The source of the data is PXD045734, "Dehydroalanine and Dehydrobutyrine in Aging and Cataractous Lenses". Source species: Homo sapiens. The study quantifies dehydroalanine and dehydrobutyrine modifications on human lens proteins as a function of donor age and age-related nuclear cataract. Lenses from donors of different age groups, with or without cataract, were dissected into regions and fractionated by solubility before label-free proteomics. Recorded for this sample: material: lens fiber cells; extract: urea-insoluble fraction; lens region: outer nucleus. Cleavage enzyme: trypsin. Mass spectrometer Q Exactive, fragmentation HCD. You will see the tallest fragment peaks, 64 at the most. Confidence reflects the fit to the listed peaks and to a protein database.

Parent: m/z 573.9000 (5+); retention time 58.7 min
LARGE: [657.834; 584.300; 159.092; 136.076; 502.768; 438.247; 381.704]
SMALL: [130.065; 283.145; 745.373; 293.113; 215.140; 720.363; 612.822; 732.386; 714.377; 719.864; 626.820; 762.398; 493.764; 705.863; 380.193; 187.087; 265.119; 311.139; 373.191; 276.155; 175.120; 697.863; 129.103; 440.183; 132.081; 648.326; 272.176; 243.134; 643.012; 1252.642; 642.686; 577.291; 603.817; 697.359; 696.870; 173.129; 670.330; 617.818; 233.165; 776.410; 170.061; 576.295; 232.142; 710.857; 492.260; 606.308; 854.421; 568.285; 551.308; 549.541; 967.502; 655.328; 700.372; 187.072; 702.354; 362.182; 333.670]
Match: EIHSC(+57.02)KVLEGVWIFYELPNYRGR, almost certain
Elemental formula: C132H197N35O35S
Theoretical neutral mass: 2864.4432 Da
Share of listed intensity explained: 81%
Source protein: Gamma-crystallin S (CRYGS, P22914)
Protein positions: 126-148
Residues the ladder does not order: E1-I2, S4-V7, E9-G10, P18-N19, Y20-R21
Peak annotations: [(175.120, "y1"), (232.142, "y2"), (551.308, "y4"), (276.155, "y4++"), (762.398, "y6"), (381.704, "y6++"), (438.247, "y7++"), (502.768, "y8++"), (584.300, "y9++"), (657.834, "y10++"), (714.377, "y11++"), (243.134, "b2"), (380.193, "b3"), (854.421, "b7"), (967.502, "b8"), (577.291, "b10++"), (1252.642, "b11"), (626.820, "b11++"), (719.864, "b12++"), (776.410, "b13++"), (648.326, "y5-NH3"), (745.373, "y6-NH3"), (373.191, "y6-NH3++"), (493.764, "y8-H2O++"), (705.863, "y11-NH3++"), (362.182, "b3-H2O"), (568.285, "b10-H2O++"), (617.818, "b11-H2O++"), (710.857, "b12-H2O++"), (215.140, "a2"), (187.072, "internal EG"), (265.119, "internal YE-CO"), (283.145, "internal FY-CO"), (293.113, "internal YE"), (311.139, "internal FY"), (440.183, "internal FYE"), (136.076, "Imm-Y"), (159.092, "Imm-W"), (720.363, "b12++ M+1")]